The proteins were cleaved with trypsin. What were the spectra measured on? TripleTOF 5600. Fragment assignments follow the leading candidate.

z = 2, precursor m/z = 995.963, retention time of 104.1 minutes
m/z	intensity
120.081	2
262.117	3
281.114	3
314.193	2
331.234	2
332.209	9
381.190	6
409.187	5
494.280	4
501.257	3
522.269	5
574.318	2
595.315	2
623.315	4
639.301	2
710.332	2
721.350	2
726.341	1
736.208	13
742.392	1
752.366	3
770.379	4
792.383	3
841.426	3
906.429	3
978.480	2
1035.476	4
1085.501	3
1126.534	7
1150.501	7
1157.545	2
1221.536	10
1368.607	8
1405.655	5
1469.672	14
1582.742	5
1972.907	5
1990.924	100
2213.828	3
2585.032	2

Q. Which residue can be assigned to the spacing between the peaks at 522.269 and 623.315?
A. The spacing of 101.046 matches threonine (T), whose residue mass is 101.048.

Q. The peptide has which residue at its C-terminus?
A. Residue: lysine (K).

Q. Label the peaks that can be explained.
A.
* 331.234 = y3
* 574.318 = y5
* 721.350 = y6
* 792.383 = y7
* 906.429 = y8
* 1035.476 = y9
* 1150.501 = y10
* 1221.536 = y11
* 1368.607 = y12
* 1469.672 = y13
* 1582.742 = y14
* 262.117 = b3
* 409.187 = b4
* 522.269 = b5
* 623.315 = b6
* 770.379 = b7
* 841.426 = b8
* 1085.501 = b10
* 1157.545 = y11-64
* 1405.655 = y13-64
* 726.341 = y13-18^2
* 752.366 = b7-18
* 381.190 = a4
* 742.392 = a7
* 1990.924 = prec
* 120.081 = immonium F

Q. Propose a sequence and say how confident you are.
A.
1. GFGFITFADENAM(ox)NEAIK [0.99]

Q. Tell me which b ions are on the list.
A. b3, b4, b5, b6, b7, b8 and b10.

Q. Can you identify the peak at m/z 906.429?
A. m/z 906.429 corresponds to y8, i.e. the last 8 residues (NAMNEAIK), charge 1+.

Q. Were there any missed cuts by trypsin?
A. No missed sites.